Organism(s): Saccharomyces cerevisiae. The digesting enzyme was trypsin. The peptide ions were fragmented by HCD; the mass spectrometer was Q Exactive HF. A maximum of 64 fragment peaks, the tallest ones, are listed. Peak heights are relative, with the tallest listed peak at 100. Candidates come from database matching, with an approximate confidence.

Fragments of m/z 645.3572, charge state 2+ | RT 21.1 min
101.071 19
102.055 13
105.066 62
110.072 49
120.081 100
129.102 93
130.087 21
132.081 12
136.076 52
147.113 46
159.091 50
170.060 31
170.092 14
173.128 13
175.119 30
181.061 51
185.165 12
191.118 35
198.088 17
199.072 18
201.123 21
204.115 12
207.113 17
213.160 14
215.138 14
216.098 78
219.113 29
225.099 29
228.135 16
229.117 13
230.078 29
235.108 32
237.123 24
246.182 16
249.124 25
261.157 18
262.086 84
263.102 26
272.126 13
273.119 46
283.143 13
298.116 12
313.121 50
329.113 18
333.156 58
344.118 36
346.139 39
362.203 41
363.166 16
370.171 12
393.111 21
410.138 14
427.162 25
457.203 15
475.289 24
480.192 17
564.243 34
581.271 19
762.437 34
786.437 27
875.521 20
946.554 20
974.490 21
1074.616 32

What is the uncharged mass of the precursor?
1288.700 Da, i.e. (m/z − 1.00728) × 2.

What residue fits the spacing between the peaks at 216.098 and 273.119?
Difference 57.021, in line with glycine (G) (residue mass 57.021).

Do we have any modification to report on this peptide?
No modifications to list.

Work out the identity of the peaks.
147.11 is y1 +K, 261.16 is y2 +N, 362.20 is y3 +T, 475.29 is y4 +I, 762.44 is y7 +SSI, 875.52 is y8 +L, 946.55 is y9 +A, 1074.62 is y11 +GA, 216.10 is b2 +SQ, 273.12 is b3 +G, 129.10 is y1-H2O, 130.09 is y1-NH3, 198.09 is b2-H2O, 199.07 is b2-NH3, 101.07 is Imm-Q

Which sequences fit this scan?
SQGAALSSIITNK (99%)

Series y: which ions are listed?
y1, y2, y3, y4, y7, y8, y9 and y11.

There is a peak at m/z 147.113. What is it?
m/z 147.113, ion y1, the last residue (K), charge 1+.

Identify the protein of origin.
Family of serine hydrolases 1 (FSH1, P38777), residues 110 to 122.

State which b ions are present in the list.
b2 and b3.